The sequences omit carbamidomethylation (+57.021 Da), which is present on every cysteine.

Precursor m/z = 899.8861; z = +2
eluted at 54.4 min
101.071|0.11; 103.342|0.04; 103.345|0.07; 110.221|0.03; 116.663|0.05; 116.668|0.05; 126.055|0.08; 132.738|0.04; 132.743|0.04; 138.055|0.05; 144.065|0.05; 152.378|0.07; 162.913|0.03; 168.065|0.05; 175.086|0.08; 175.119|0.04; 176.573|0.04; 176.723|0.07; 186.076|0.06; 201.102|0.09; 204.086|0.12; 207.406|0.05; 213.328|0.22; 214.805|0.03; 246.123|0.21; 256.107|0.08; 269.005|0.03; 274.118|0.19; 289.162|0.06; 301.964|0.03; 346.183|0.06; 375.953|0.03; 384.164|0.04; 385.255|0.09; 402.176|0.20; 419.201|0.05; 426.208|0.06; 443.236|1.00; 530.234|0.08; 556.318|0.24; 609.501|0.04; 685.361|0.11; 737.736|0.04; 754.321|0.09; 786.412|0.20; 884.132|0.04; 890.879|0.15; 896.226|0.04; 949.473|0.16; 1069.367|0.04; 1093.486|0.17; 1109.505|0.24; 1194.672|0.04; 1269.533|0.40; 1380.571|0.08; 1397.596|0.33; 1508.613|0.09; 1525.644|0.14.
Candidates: {"W[Oxidation]AQQCCYTEIPGGGR": "75%", "another sequence or form": "25%"}
What each peak is: 175.119 (y(1)), 289.162 (y(3)), 346.183 (y(4)), 443.236 (y(5)), 556.318 (y(6)), 685.361 (y(7)), 786.412 (y(8)), 949.473 (y(9)), 1109.505 (y(10)), 1269.533 (y(11)), 1397.596 (y(12)), 1525.644 (y(13)), 274.118 (b(2)), 402.176 (b(3)), 530.234 (b(4)), 426.208 (y(5)-NH3), 1380.571 (y(12)-NH3), 1508.613 (y(13)-NH3), 754.321 (y(13)-H2O²⁺), 256.107 (b(2)-H2O), 384.164 (b(3)-H2O), 175.086 (a(1)), 246.123 (a(2)), 890.879 (p-H2O²⁺), 101.071 (imm. Q)

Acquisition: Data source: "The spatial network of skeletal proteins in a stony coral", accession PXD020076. The sample under study is from Stylophora pistillata. Experimental condition: material: skeleton (cleaned skeletal powder); treatment: BS3 cross-linking; extract: EDTA-soluble skeletal organic matrix. Digestion enzyme: trypsin. Instrument = Q Exactive HF.